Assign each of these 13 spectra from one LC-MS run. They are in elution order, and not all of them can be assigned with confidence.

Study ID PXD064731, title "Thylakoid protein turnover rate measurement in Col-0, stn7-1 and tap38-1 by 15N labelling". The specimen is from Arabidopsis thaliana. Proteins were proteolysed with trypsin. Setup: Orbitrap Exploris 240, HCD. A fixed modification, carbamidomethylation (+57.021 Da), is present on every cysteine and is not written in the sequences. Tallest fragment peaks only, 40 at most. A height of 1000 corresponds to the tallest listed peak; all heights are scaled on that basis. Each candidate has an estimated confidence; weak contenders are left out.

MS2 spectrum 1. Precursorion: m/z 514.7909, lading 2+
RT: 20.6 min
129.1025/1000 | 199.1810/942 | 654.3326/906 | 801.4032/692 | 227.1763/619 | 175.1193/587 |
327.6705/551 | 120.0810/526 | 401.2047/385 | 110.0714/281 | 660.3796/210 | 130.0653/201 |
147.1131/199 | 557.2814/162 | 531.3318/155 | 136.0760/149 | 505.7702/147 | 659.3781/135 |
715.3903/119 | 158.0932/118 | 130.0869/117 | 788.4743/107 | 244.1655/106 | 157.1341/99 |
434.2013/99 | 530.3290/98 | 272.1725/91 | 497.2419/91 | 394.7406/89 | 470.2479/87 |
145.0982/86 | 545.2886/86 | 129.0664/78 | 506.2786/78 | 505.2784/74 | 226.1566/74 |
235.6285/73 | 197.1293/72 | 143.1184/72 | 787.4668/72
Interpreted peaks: {"110.0714": "imm H", "120.0810": "imm F", "158.0932": "y1-NH3+", "175.1193": "y1+", "199.1810": "a2+", "227.1763": "b2+", "235.6285": "y4++", "327.6705": "y6++", "401.2047": "y7++", "470.2479": "y4+", "557.2814": "y5+", "654.3326": "y6+", "801.4032": "y7+"}
Candidate: IIFPSHASR at M+1
Estimated confidence: 99%
Other possibilities: none

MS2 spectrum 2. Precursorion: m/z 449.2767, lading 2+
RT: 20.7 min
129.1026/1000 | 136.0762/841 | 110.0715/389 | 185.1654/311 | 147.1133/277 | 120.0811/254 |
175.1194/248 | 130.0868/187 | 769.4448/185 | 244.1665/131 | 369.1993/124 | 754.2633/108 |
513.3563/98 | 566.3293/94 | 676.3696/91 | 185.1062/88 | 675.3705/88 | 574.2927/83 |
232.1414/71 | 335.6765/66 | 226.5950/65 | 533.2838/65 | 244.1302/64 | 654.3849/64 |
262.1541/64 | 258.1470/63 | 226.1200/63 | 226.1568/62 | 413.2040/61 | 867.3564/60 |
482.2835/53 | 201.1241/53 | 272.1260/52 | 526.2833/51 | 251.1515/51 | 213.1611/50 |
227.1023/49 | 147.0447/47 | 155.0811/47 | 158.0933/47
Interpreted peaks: {"129.1026": "y1-H2O+", "130.0868": "y1-NH3+", "147.1133": "y1+", "226.1568": "b2+", "244.1665": "y2+", "654.3849": "b6+", "769.4448": "y7+"}
Candidate: KPSLDLPK
Estimated confidence: 98%
Other possibilities: none

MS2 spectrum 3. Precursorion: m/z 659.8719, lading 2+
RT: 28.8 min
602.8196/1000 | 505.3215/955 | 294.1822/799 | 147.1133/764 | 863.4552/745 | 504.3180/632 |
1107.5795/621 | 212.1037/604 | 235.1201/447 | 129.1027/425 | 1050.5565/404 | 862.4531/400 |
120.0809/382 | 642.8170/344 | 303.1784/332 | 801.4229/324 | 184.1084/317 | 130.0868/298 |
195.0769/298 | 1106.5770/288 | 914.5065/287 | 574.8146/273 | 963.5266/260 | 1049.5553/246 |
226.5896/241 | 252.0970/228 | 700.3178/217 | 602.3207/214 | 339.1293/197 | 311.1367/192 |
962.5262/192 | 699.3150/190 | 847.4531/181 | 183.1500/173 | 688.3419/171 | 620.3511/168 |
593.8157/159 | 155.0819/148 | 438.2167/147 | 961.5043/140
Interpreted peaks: {"303.1784": "y2+", "574.8146": "y10++", "688.3419": "y6+", "801.4229": "y7+", "914.5065": "y8+"}
Candidate: GLPHLIVNGDQR
Estimated confidence: 75%
Other possibilities: none

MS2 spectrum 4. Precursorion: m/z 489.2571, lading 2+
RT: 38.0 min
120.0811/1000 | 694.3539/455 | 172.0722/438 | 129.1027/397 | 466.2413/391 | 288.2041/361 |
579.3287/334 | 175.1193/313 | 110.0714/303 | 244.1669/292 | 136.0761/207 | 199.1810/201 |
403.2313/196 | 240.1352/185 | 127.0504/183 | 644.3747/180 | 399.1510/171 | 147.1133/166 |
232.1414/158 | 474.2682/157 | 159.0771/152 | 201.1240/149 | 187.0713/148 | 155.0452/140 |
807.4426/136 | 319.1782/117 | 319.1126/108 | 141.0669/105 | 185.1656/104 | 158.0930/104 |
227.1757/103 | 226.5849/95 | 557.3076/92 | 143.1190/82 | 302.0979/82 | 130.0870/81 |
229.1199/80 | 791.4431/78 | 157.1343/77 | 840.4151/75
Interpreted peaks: {"120.0811": "imm F", "158.0930": "y1-NH3+", "159.0771": "a2+", "175.1193": "y1+", "187.0713": "b2+", "232.1414": "y2+", "474.2682": "y4+", "644.3747": "y6+", "791.4431": "y7+"}
Candidate: GEFGILEGR
Estimated confidence: 99%
Other possibilities: none

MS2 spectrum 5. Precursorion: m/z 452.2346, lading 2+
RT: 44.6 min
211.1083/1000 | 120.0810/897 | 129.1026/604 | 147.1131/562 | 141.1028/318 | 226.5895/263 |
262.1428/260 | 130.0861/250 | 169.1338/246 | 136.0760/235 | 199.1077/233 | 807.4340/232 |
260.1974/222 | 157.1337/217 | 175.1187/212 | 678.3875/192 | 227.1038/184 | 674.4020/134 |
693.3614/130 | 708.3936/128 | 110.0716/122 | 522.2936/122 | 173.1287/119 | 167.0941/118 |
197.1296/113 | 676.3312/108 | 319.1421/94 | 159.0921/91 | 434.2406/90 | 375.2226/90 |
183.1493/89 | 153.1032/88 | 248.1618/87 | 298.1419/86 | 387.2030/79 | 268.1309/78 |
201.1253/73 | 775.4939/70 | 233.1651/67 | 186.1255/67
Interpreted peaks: {"120.0810": "imm F", "129.1026": "y1-H2O+", "130.0861": "y1-NH3+", "147.1131": "y1+", "211.1083": "b2+", "262.1428": "y2+", "268.1309": "b3+", "319.1421": "internal GNF", "375.2226": "y3+", "522.2936": "y4+", "676.3312": "y6-NH3+", "693.3614": "y6+"}
Candidate: IN[Ammonia-loss]GNFIDK
Estimated confidence: 75%
Other possibilities: none

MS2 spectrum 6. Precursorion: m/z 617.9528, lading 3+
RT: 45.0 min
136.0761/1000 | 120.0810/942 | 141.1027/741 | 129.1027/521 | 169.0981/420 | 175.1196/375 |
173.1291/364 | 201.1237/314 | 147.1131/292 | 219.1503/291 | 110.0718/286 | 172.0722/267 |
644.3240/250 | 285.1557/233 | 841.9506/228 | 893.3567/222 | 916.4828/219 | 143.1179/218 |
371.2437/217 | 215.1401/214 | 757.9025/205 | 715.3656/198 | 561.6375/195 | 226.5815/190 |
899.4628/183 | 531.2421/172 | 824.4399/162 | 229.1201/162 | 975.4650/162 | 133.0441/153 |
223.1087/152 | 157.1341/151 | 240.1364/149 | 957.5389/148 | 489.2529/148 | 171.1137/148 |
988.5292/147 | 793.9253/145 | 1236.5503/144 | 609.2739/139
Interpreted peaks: {"110.0718": "imm H", "120.0810": "imm F", "133.0441": "imm C(cam)", "136.0761": "imm Y", "172.0722": "b2+", "175.1196": "y1+", "285.1557": "b3+", "371.2437": "y3+", "1236.5503": "y10+"}
Candidate: NGLCAVGFMDDHYPVR at M+1
Estimated confidence: 55%
Other possibilities: none

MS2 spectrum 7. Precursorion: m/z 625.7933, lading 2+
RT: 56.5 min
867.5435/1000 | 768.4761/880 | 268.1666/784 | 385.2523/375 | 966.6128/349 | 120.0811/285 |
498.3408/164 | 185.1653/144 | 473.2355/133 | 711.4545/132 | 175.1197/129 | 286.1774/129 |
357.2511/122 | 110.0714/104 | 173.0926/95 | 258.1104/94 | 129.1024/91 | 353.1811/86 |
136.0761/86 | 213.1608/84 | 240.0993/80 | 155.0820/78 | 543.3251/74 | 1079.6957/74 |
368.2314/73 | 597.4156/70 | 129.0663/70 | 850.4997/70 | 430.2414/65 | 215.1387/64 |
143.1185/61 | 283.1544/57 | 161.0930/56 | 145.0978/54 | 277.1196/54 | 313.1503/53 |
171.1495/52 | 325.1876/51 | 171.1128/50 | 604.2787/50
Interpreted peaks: {"120.0811": "imm F", "161.0930": "y2+", "240.0993": "b2-H2O+", "258.1104": "b2+", "353.1811": "b3-H2O+", "473.2355": "y6+", "604.2787": "y7+"}
Candidate: EQIFEMPTGGAA
Estimated confidence: 80%
Other possibilities: none

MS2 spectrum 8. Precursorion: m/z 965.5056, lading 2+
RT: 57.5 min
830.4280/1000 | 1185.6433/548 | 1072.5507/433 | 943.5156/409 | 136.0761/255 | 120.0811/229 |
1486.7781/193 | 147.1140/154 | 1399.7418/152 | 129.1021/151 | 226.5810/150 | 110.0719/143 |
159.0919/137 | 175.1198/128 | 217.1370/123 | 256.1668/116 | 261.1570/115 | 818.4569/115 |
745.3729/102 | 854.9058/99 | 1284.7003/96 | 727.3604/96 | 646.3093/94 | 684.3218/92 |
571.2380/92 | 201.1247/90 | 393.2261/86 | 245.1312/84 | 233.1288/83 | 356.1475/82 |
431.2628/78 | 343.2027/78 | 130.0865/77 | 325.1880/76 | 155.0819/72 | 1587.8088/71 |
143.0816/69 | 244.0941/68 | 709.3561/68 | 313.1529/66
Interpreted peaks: {"129.1021": "y1-H2O+", "130.0865": "y1-NH3+", "143.0816": "b2+", "147.1140": "y1+", "201.1247": "internal LS", "244.0941": "internal QD", "256.1668": "b3+", "325.1880": "b4-H2O+", "343.2027": "b4+", "571.2380": "internal PTQDQ[Deamidated]", "646.3093": "b7+", "684.3218": "internal PTQDQ[Deamidated]L", "727.3604": "b8-H2O+", "745.3729": "b8+", "830.4280": "y7+", "943.5156": "y8+", "1072.5507": "y9+", "1185.6433": "y10+", "1284.7003": "y11+", "1399.7418": "y12+", "1486.7781": "y13+", "1587.8088": "y14+"}
Candidate: AALSTSDVIELPTQDQ[Deamidated]LK
Estimated confidence: 55%
Other possibilities: AALSTSDVIELPTQ[Deamidated]DQLK, 40%

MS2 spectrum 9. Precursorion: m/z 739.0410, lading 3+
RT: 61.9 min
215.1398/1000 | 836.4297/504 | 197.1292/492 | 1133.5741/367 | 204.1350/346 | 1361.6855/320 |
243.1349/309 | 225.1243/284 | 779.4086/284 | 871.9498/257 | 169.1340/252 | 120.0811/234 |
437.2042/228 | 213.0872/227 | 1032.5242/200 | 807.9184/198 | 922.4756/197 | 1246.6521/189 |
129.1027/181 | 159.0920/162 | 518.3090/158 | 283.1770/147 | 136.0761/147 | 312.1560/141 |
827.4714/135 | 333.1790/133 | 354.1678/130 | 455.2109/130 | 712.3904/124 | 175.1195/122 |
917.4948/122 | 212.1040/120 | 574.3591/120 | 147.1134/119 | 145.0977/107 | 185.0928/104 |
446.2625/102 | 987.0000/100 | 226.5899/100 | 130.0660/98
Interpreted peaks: {"129.1027": "y1-H2O+", "147.1134": "y1+", "169.1340": "internal PV-CO", "197.1292": "internal PV", "204.1350": "y2+", "212.1040": "internal GGP", "215.1398": "a2+", "225.1243": "b2-H2O+", "243.1349": "b2+", "312.1560": "internal PVD", "333.1790": "y3+", "354.1678": "b3-H2O+", "446.2625": "y4+", "455.2109": "b4-H2O+", "574.3591": "y5+", "779.4086": "y14++", "807.9184": "y15++", "836.4297": "y16++", "871.9498": "y17++", "917.4948": "y8+", "922.4756": "y18++", "987.0000": "y19++", "1032.5242": "y9+", "1133.5741": "y10+", "1246.6521": "y11+", "1361.6855": "y12+"}
Candidate: ELETAGGPVDLTDDLDKLQ[Deamidated]GK
Estimated confidence: 99%
Other possibilities: none

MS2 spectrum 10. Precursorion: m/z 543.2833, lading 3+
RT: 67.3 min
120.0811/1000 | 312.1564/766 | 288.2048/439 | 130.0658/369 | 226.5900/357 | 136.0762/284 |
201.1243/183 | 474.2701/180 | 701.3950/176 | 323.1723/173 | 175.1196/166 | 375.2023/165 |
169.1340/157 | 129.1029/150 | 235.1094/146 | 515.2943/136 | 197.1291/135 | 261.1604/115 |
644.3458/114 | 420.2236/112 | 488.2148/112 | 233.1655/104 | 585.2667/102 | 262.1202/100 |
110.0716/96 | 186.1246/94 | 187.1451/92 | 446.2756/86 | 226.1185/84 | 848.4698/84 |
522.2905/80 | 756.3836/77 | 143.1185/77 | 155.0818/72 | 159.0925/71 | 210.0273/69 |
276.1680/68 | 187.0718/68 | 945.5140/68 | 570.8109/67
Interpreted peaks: {"120.0811": "imm F", "175.1196": "y1+", "226.1185": "internal PGA", "235.1094": "a2+", "288.2048": "y2+", "323.1723": "internal PGAP", "375.2023": "internal FNL", "420.2236": "internal PGAPP", "474.2701": "y4+", "488.2148": "b5+", "585.2667": "b6+", "701.3950": "y6+", "848.4698": "y7+", "945.5140": "y8+"}
Candidate: FDPGAPPPFNLADIR at M+1
Estimated confidence: 99%
Other possibilities: none

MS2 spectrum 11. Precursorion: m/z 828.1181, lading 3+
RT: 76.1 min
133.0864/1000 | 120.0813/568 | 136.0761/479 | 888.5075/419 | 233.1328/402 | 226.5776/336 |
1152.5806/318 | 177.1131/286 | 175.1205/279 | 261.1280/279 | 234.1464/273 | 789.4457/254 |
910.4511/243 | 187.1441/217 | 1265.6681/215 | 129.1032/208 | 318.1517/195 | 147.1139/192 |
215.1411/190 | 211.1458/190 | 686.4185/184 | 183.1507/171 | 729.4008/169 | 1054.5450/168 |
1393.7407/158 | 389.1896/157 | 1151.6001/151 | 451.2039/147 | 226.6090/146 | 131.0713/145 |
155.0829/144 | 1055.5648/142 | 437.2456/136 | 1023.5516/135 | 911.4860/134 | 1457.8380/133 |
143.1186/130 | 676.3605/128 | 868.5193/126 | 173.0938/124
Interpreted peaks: {"129.1032": "y1-H2O+", "147.1139": "y1+", "173.0938": "y3-H2O++", "187.1441": "a2+", "215.1411": "b2+", "234.1464": "y2+", "437.2456": "internal PPEL", "676.3605": "y6+", "729.4008": "y14++", "789.4457": "y7+", "888.5075": "y8+", "910.4511": "b9+", "1023.5516": "b10+"}
Candidate: ITLDSGPPELPGTTNVVIDVVESK at M+2
Estimated confidence: 90%
Other possibilities: none

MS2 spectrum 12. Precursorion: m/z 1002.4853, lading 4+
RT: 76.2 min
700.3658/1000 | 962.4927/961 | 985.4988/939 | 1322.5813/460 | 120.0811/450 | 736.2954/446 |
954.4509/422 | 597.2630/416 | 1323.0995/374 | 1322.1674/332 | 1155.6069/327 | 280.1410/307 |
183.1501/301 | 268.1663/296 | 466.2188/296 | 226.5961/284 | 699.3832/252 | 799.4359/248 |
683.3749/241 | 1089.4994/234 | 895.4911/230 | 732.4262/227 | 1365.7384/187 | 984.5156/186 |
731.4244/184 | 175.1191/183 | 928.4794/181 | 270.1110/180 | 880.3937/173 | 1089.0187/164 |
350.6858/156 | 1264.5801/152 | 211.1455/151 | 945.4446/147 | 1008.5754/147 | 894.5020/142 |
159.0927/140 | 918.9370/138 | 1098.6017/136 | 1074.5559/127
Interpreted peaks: {"120.0811": "imm F", "159.0927": "imm W", "175.1191": "y1+", "268.1663": "internal PLG", "270.1110": "internal PGD", "280.1410": "b3+", "466.2188": "b4+", "597.2630": "b5+", "699.3832": "y6+", "880.3937": "b8+", "918.9370": "b17++", "945.4446": "b18-H2O++", "954.4509": "b18++", "984.5156": "y9+", "1089.0187": "b21++", "1264.5801": "b24++"}
Candidate: AAHWMPGEPRPAYLDGSAPGDFGFDPLGLGEVPANLER
Estimated confidence: 90%
Other possibilities: none

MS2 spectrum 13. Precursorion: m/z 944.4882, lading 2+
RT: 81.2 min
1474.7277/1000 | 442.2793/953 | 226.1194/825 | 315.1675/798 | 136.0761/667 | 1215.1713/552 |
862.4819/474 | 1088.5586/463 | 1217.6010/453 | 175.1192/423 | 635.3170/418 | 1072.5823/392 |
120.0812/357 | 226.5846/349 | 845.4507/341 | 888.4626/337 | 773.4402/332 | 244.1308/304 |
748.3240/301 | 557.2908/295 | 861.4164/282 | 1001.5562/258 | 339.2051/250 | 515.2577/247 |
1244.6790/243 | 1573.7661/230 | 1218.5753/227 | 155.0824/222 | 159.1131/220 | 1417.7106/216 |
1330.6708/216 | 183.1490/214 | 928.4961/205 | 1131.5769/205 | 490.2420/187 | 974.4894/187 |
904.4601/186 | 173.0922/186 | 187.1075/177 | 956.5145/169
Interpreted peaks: {"155.0824": "b2-H2O+", "173.0922": "b2+", "175.1192": "y1+", "226.1194": "b3-H2O+", "244.1308": "b3+", "315.1675": "b4+", "490.2420": "y3+", "748.3240": "y5+", "861.4164": "y6+", "974.4894": "y7+", "1088.5586": "y8+", "1217.6010": "y9+", "1330.6708": "y10+", "1417.7106": "y11+", "1474.7277": "y12+", "1573.7661": "y13+"}
Candidate: ATAAVGSLQ[Deamidated]NLIEEWER
Estimated confidence: 95%
Other possibilities: none